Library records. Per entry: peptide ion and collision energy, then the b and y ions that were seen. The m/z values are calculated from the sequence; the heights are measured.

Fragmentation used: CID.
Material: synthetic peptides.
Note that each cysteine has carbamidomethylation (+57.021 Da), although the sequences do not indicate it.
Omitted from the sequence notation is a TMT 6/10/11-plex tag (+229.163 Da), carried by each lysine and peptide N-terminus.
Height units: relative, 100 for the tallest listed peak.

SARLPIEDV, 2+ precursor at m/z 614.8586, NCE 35
329.216/1% b4²⁺;421.243/2% y7²⁺;434.284/2% b6²⁺;456.761/1% y8²⁺
475.240/1% y4;498.806/15% b7²⁺;544.340/5% b3;556.319/100% b8²⁺
572.293/5% y5;657.424/2% b4;685.377/2% y6;867.561/2% b6
912.515/1% y8

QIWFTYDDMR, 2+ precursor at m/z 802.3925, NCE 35
306.159/68% y2;358.229/23% b1;421.186/14% y3;471.313/23% b2
657.392/18% b3;699.277/5% y5;804.461/5% b4;905.508/9% b5
947.393/14% y7;1068.572/5% b6;1133.472/27% y8;1183.599/32% b7
1246.556/23% y9;1298.625/100% b8;1429.666/5% b9

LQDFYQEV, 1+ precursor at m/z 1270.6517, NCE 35
471.313/9% b2;586.340/65% b3;733.408/36% b4;896.472/54% b5
928.405/3% y7;1024.530/67% b6;1153.573/100% b7

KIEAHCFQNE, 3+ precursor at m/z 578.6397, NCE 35
262.103/8% y2;390.162/8% y3;415.281/13% b3²⁺;450.800/8% b4²⁺
519.329/55% b5²⁺;537.230/5% y4;599.344/45% b6²⁺;672.879/63% b7²⁺
697.261/3% y5;736.908/100% b8²⁺;793.929/11% b9²⁺

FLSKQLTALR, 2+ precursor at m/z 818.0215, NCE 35
288.203/3% y2;359.240/13% y3;377.239/46% b1;460.288/16% y4
490.323/21% b2;529.848/7% y7²⁺;531.839/13% b5²⁺;573.372/25% y5
577.355/11% b3;588.381/28% b6²⁺;629.906/33% y9²⁺;638.905/48% b7²⁺
674.424/82% b8²⁺;701.430/17% y6;730.966/100% b9²⁺;934.613/14% b4
1058.688/17% y7;1062.671/18% b5;1145.720/46% y8;1175.755/22% b6
1258.804/54% y9;1276.803/13% b7;1347.840/21% b8;1460.924/64% b9